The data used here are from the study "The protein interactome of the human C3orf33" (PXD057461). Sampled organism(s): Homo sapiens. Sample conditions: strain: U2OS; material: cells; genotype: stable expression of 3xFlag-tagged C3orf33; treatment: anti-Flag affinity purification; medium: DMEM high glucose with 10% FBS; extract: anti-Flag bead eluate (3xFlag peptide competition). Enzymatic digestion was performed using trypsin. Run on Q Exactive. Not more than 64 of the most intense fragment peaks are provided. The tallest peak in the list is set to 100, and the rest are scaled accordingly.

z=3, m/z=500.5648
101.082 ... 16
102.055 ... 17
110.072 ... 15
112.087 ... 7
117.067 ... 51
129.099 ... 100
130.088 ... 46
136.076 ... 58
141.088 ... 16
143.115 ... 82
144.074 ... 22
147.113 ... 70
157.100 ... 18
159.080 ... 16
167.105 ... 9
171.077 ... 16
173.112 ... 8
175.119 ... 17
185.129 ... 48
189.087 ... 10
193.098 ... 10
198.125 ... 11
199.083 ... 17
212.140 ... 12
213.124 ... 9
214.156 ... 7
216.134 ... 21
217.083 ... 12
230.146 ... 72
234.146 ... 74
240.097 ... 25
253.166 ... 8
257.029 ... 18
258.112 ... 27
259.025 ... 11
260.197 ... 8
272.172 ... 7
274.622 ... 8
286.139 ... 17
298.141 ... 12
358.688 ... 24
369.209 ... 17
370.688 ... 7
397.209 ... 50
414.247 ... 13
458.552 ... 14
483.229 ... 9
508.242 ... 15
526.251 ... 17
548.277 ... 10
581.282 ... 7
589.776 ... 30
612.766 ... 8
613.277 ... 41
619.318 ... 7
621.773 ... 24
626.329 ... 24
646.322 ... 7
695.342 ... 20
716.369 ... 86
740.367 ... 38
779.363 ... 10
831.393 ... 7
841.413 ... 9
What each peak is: [(147.113, "y1"), (234.146, "y2"), (397.209, "y3"), (526.251, "y4"), (613.277, "y5"), (621.773, "y10^2+"), (414.247, "b3"), (626.329, "b5"), (740.367, "b6"), (370.688, "b6^2+"), (130.088, "y1-17"), (216.134, "y2-18"), (508.242, "y4-18"), (298.141, "y5-18^2+"), (589.776, "y10-64^2+"), (612.766, "y10-18^2+"), (117.067, "a1"), (230.146, "a2"), (189.087, "internal SE-28"), (217.083, "internal SE"), (483.229, "internal RPDN"), (102.055, "immonium E"), (112.087, "immonium R-17"), (136.076, "immonium Y")]
Candidates: {"[Carbamidomethyl]-SIRPDNM[Oxidation]SEYSK": 0.70}
Observed mass: 1498.673 Da